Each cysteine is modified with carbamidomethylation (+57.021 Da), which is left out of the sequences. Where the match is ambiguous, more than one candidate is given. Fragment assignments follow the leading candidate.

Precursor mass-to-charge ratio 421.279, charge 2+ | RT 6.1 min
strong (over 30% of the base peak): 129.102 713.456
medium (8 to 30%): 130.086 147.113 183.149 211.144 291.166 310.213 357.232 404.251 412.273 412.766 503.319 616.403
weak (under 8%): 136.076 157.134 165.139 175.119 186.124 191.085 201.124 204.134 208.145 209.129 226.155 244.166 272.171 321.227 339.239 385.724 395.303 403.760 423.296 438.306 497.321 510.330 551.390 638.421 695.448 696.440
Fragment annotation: [(713.456, "y7"), (129.102, "y1-H2O"), (357.232, "y7²⁺"), (412.766, "precursor-NH3²⁺"), (503.319, "y5"), (616.403, "y6"), (404.251, "y4"), (291.166, "y3"), (310.213, "internal-PIV"), (211.144, "b4-NH3²⁺"), (147.113, "y1"), (412.273, "precursor-H2O²⁺"), (130.086, "y1-NH3"), (695.448, "b7"), (204.134, "y2"), (226.155, "b2"), (423.296, "internal-PIVL"), (510.330, "internal-PIVLS"), (321.227, "b3-H2O"), (186.124, "y2-H2O"), (438.306, "b4"), (201.124, "internal-LS"), (339.239, "b3"), (551.390, "b5"), (209.129, "b2-NH3"), (208.145, "b2-H2O"), (638.421, "b6")]
Candidate peptides:
1) KPIVLSGK | 99%
PTMs: none; Molecular formula: C39H72N10O10; Matched intensity: 89%; Bond coverage: 7 of 7; From protein: Coactosin-like protein (coaA, A0A2B4RQ61); Taxon: Stylophora pistillata; Measured neutral mass: 840.543 Da; Residues whose order the peaks leave open: none

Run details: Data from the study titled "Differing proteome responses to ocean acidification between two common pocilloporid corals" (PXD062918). The sample was obtained from Stylophora pistillata. The sample: material: whole body tissue; treatment: seawater pCO2 ~480 ppm (control); time: 62 days; medium: seawater at 28 C; method: Q Exactive HF, label-free. Digestion protease: trypsin. Ions fragmented via HCD.